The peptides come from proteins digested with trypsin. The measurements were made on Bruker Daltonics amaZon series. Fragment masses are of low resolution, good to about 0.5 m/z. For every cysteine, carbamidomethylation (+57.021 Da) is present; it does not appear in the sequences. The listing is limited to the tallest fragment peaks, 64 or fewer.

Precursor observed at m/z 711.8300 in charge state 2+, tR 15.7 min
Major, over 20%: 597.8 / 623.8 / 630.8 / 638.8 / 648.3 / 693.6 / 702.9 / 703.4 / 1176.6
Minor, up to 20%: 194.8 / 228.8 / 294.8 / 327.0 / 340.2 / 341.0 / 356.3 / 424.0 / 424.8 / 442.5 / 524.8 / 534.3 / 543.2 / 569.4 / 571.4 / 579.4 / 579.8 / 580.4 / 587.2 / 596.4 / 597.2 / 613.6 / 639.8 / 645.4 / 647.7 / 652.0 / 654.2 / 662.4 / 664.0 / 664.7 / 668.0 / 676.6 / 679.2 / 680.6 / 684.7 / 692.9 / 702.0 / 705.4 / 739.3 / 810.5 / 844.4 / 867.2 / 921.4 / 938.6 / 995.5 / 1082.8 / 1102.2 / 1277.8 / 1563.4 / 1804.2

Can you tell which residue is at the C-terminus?
K, lysine.

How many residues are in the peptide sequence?
It has 14 residues.

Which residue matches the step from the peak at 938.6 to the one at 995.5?
The separation is 56.9, consistent with glycine (G) at residue mass 57.0.

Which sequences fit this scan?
{"VEQAGGAACHTGHK": "99%"}

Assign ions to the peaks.
228.8 b2
340.2 b3-17
341.0 y3
524.8 y11-18(2+)
579.4 y5
596.4 b7-17
597.8 y12(2+)
638.8 b13(2+)
662.4 y13(2+)
702.9 p-18(2+)
739.3 y6
810.5 y7
844.4 b9
921.4 y9-17
938.6 y9
995.5 y10
1176.6 y12-18

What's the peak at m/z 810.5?
For m/z 810.5, the assignment is y7: the last 7 residues (ACHTGHK), charge 1+.

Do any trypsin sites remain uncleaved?
Missed cleavages: none.